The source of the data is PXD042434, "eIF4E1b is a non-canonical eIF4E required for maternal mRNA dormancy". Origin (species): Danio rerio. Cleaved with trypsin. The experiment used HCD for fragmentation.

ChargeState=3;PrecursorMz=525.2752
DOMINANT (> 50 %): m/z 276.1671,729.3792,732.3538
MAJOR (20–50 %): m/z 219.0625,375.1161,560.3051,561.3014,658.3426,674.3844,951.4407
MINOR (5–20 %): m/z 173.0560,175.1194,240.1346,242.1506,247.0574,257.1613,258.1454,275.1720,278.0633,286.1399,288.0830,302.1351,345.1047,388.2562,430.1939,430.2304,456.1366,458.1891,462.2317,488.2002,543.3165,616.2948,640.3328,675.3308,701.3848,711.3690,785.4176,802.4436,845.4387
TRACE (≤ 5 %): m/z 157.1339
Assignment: KTEAIDALGDGDLQK
Match confidence: 0.99
Molecular formula: C66H112N18O26; Calculated monoisotopic mass: 1572.7995 Da; Intensity explained: 58%; Protein: Hsc70-interacting protein (st13, Q6NX98); Residues: 121-135; Taxon: Danio rerio; Measured neutral mass: 1572.804 Da; Order taken from the database: K1-A4, G11-D12, Q14-K15
Matched peaks:
int GD 173.0560
int LQ 242.1506
y2-H2O 257.1613
y2-NH3 258.1454
y2 275.1720
int LGD 286.1399
int DGD 288.0830
int TEA 302.1351
int GDGD 345.1047
y3 388.2562
b4 430.2304
b5 543.3165
y5 560.3051
b6-H2O 640.3328
b6 658.3426
y6 675.3308
a7 701.3848
b7-H2O 711.3690
b7 729.3792
y7 732.3538
y8 845.4387